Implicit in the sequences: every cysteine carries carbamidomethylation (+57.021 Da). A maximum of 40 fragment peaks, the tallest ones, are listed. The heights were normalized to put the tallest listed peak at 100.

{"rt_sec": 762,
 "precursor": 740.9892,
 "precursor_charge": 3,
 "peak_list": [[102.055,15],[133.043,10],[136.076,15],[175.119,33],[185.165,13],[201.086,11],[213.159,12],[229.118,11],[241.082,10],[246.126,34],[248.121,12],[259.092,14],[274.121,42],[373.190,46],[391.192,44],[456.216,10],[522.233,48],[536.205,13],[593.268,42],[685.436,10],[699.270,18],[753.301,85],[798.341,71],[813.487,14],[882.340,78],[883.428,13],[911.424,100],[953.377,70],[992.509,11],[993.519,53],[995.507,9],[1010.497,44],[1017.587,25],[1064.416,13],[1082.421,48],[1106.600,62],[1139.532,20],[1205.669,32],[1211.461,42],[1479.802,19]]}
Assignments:
- 102.055: E immonium
- 133.043: C(cam) immonium
- 136.076: Y immonium
- 175.119: y1
- 185.165: VL-CO internal
- 201.086: EA internal
- 213.159: VL internal
- 229.118: VE internal
- 241.082: EE-H2O internal
- 259.092: EE internal
- 391.192: y3
- 456.216: b8(2+)
- 522.233: y4
- 536.205: b5
- 593.268: y5
- 699.270: b6
- 753.301: y6
- 798.341: b7
- 882.340: y7
- 883.428: a8
- 911.424: b8
- 953.377: y8
- 1010.497: b9
- 1064.416: y9-H2O
- 1082.421: y9
- 1139.532: b10
- 1211.461: y10
Peptide: GPDHEYVLVEEAECAMSER (prob. 99%)
Modifications: only the fixed ones
Formula: C92H141N25O35S2
Calculated mass: 2219.9463 Da
Share of listed intensity explained: 71%
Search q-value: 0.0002
Neutral mass: 2219.946 Da
Stretches of unproven order: G1-E5, S17-E18

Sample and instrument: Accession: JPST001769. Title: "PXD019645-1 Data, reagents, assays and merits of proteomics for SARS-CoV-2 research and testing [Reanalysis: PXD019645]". Peptides were generated by digestion with trypsin. MS used: Orbitrap Fusion Lumos.